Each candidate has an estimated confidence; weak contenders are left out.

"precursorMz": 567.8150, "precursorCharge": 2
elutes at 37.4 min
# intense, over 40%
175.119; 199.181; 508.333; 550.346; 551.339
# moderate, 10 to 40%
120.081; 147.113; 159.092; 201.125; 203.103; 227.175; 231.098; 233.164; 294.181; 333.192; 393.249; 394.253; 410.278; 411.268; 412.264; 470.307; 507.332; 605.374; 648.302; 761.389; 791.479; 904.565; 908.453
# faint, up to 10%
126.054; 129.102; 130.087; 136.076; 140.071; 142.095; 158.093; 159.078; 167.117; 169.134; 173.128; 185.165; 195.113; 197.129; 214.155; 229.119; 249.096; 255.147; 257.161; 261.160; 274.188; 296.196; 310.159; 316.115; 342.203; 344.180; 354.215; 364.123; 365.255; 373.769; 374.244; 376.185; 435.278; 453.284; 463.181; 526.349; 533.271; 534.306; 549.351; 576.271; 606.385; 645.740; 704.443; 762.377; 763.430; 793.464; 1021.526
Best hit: ILFIDAEWK [very strong]
PTMs: none | Molecular formula: C56H83N11O14 | Theoretical neutral mass: 1133.6121 Da | Share of listed intensity explained: 26% | Backbone bonds with an ion: 7 of 8 | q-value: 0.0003 | Observed mass: 1133.615 Da
Ions assigned: y1 = 147.113 | y2 = 333.192 | y4 = 533.271 | y5 = 648.302 | y6 = 761.389 | y7 = 908.453 | y8 = 1021.526 | b2 = 227.175 | b3 = 374.244 | y1-18 = 129.102 | y1-17 = 130.087 | a2 = 199.181 | int. DAE = 316.115 | int. FID = 376.185 | immonium F = 120.081 | immonium W = 159.092

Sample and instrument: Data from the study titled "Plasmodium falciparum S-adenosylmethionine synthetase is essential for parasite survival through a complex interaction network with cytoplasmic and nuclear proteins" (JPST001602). Sample details: organism: Plasmodium falciparum; strain: NF54; extract: streptavidin pull-down of biotinylated proteins; method: nanoLC-MS/MS Orbitrap Exploris 480 DDA positive mode. The proteins were cleaved with trypsin. Note that fragmentation was by HCD.